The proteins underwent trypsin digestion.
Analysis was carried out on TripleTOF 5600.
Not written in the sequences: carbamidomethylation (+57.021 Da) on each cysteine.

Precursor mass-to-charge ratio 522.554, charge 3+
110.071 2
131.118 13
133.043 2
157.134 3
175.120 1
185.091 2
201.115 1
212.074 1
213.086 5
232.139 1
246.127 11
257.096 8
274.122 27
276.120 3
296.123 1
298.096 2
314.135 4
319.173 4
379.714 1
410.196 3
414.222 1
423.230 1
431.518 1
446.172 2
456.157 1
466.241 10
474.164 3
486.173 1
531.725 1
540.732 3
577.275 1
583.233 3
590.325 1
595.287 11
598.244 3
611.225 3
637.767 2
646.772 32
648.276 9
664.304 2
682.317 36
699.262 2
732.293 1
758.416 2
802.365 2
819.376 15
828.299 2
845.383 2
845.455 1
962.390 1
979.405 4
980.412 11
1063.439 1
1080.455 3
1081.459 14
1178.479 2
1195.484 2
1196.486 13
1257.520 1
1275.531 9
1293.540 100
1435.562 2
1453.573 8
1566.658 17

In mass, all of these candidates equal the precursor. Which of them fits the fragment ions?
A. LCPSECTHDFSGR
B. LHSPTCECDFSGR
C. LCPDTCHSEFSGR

Option C, LCPDTCHSEFSGR.

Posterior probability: 99%
Peak annotations:
110.071	imm. H
133.043	imm. C(cam)
175.120	y1
185.091	internal PD-CO
213.086	internal PD
232.139	y2
246.127	a2
274.122	b2
296.123	internal PDT-H2O
298.096	internal CH
314.135	internal PDT
319.173	y3
410.196	y7++
431.518	y11+++
466.241	y4
474.164	internal CPDT
531.725	y9-H2O++
540.732	y9++
577.275	y5-H2O
595.287	y5
598.244	y10++
611.225	internal PDTCH
637.767	y11-H2O++
646.772	y11++
664.304	y6-H2O
682.317	y6
819.376	y7
962.390	y8-NH3
979.405	y8
1080.455	y9
1195.484	y10